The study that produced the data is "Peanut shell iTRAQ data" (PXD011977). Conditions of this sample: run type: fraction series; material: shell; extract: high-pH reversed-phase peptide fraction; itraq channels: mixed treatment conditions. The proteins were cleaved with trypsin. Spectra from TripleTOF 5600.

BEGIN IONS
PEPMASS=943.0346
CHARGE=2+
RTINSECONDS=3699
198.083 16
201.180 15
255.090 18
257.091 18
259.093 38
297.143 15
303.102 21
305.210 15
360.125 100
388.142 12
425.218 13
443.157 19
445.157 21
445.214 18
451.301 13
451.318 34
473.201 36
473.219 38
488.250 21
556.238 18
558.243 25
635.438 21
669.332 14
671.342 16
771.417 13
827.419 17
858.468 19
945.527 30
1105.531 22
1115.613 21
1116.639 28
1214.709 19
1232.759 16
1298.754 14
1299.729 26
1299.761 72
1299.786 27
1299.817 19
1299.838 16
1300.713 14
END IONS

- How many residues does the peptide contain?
  13 residues in total.

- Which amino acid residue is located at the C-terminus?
  It is lysine (K).

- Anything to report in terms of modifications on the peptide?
  Yes - acetylation on the N-terminus and an iTRAQ 8-plex tag on K13.

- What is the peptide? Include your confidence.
  (ac)-MEGLIPYLYQAIK(itraq8)
Chance of being right: 98%
Competing matches: none in contention

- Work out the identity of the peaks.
  b2 303.102; intact tag 305.210; b3 360.125; a4 445.214; y1 451.318; b4 473.201; y3 635.438; y8 1299.761

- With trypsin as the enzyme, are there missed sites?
  No missed sites.

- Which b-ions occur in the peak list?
  b2, b3 and b4.

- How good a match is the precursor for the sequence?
  The error is +9.2 ppm, given a calculated m/z of 943.0260.

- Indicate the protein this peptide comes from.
  GH10 domain-containing protein (Ahy_B09g100017, A0A444XWJ3), residues 1 to 13.